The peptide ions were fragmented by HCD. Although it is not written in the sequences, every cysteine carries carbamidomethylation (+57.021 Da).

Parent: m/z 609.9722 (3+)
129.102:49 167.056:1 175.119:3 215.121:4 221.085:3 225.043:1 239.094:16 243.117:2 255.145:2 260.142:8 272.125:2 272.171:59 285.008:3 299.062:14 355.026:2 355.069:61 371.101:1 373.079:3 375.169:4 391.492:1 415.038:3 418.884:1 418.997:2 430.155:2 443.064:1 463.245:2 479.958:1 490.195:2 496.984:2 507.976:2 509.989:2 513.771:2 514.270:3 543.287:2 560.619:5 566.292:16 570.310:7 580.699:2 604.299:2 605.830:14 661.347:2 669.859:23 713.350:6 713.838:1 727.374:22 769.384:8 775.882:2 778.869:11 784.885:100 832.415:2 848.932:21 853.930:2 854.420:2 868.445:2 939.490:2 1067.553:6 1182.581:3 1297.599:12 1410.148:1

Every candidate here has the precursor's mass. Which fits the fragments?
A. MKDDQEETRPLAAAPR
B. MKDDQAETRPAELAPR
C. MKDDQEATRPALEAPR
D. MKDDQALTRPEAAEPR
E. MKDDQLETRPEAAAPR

MKDDQALTRPEAAEPR, choice D. b and y ions that find a matching peak: 11 for A, 12 for B, 11 for C, 16 for D and 11 for E.

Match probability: 99%
Ions assigned:
175.119 y_1+
243.117 b_2-NH3+
255.145 y_2-NH3+
260.142 b_2+
272.125 internal EAA
272.171 y_2+
375.169 b_3+
430.155 internal DDQA
463.245 y_8++
490.195 b_4+
513.771 y_9++
514.270 y_9++ isotope
543.287 y_5+
566.292 y_15+++
570.310 y_10++
604.299 precursor-NH3+++
605.830 y_11++
661.347 y_12-NH3++
669.859 y_12++
727.374 y_13++
769.384 y_7+
775.882 y_14-H2O++
778.869 b_14++
784.885 y_14++
848.932 y_15++